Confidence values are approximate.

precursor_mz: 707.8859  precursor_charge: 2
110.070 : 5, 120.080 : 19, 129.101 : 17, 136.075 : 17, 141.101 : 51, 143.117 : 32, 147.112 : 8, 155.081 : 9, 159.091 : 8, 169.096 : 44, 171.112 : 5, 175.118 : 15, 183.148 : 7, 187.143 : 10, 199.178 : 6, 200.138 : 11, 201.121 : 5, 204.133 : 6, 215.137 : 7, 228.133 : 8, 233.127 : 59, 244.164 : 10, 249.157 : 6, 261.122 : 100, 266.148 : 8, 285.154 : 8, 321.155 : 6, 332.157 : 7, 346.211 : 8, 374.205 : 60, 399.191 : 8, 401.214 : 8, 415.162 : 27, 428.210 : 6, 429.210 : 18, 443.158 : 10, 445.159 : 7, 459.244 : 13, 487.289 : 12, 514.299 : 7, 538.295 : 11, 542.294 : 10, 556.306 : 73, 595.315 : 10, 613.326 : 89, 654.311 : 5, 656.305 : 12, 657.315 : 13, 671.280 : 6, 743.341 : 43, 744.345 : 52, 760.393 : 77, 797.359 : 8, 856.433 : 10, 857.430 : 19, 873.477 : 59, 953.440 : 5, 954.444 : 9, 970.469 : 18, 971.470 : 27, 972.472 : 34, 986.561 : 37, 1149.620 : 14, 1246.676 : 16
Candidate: PAPYIIFGPPGTGK, 0.99
Calculated monoisotopic mass: 1413.7656 Da
Intensity explained: 63%
Cleavages seen: 9 of 13
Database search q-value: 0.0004
From protein: Helicase MOV-10 (MOV10, Q9HCE1)
Location: 517-530
Measured neutral mass: 1413.757 Da
Order taken from the database: P1-A2, P9-T12
Labelled peaks:
* 120.08 = imm(F)
* 129.10 = y1-H2O
* 136.08 = imm(Y)
* 141.10 = a2
* 147.11 = y1
* 155.08 = int GP
* 169.10 = b2
* 204.13 = y2
* 233.13 = int PY-CO
* 261.12 = int PY
* 266.15 = b3
* 332.16 = int APY
* 374.21 = int PYI
* 401.21 = a4
* 429.21 = b4
* 487.29 = int PYII
* 514.30 = a5
* 538.30 = y6-H2O
* 542.29 = b5
* 556.31 = y6
* 595.32 = y7-H2O
* 613.33 = y7
* 760.39 = y8
* 873.48 = y9
* 986.56 = y10
* 1149.62 = y11
* 1246.68 = y12

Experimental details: Sample organism: Homo sapiens. The sample: strain: A549; material: cell lysate immunoprecipitate; extract: anti-FLAG immunoprecipitation. Proteins were subjected to digestion with trypsin. The instrument was Orbitrap Exploris 480, and the fragmentation method was HCD.